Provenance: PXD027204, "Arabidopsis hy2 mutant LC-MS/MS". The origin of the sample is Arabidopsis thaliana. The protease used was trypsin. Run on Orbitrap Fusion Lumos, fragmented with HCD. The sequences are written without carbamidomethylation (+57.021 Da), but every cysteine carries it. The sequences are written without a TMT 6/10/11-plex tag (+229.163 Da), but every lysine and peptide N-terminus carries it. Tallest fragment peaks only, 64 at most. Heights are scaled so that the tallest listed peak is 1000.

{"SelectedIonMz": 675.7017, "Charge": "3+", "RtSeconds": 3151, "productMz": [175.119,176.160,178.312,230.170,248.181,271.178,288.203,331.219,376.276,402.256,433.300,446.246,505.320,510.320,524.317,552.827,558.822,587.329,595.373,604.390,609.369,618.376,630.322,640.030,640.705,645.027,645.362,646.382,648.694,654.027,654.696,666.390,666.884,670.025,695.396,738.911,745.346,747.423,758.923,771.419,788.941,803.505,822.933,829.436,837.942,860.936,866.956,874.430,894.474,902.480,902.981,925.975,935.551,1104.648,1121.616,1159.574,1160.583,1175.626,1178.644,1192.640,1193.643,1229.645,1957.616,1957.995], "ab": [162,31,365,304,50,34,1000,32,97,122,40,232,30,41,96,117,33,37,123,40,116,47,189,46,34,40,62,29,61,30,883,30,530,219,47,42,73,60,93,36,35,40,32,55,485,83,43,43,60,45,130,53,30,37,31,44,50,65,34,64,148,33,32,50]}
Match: TDKPFGINGSM[+15.9949]DLR - 99%
PTMs: oxidation on M11; Formula: C82[13C]8H147N21[15N]2O27S; Backbone bonds with an ion: 9 of 13; Neutral mass: 2024.083 Da; Residues the ladder does not order: P4-F5, G9-D12
Peak annotations:
- y1, 175.119
- y2, 288.203
- b1, 331.219
- b2, 446.246
- b3, 803.505
- b3^2, 402.256
- b5^2, 524.317
- b6, 1104.648
- b6^2, 552.827
- b7^2, 609.369
- b8^2, 666.390
- y2-NH3, 271.178
- y6-CH4SO, 630.322
- b12-NH3^2, 860.936
- p-NH3^3, 670.025
- whole tag, 230.170